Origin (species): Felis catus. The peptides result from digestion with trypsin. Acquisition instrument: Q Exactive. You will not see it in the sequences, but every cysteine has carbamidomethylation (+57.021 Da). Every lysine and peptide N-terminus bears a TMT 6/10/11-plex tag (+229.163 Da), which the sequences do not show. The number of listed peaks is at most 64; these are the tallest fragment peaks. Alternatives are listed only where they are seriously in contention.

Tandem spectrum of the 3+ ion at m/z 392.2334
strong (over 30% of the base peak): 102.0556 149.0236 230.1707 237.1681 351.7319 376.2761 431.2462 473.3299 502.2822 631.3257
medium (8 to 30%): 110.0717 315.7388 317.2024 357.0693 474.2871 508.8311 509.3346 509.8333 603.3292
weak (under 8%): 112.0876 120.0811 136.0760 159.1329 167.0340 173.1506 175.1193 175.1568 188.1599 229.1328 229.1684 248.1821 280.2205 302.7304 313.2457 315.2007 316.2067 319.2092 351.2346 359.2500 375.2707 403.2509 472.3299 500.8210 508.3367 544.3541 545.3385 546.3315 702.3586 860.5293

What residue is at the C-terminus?
K, lysine.

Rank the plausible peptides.
SNAEAPK
Posterior probability: 99%

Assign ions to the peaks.
102.0556 = Imm-E, 230.1707 = intact tag, 237.1681 = y2++, 317.2024 = b1+, 359.2500 = y1-NH3+, 376.2761 = y1+, 403.2509 = a2+, 431.2462 = b2+, 473.3299 = y2+, 474.2871 = a3+, 502.2822 = b3+, 603.3292 = a4+, 631.3257 = b4+, 702.3586 = b5+

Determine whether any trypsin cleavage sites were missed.
No.

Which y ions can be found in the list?
y1 and y2.

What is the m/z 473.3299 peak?
The peak at m/z 473.3299 is the ion y2+, which here means the last 2 residues (PK), charge 1+.

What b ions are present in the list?
b1, b2, b3, b4 and b5.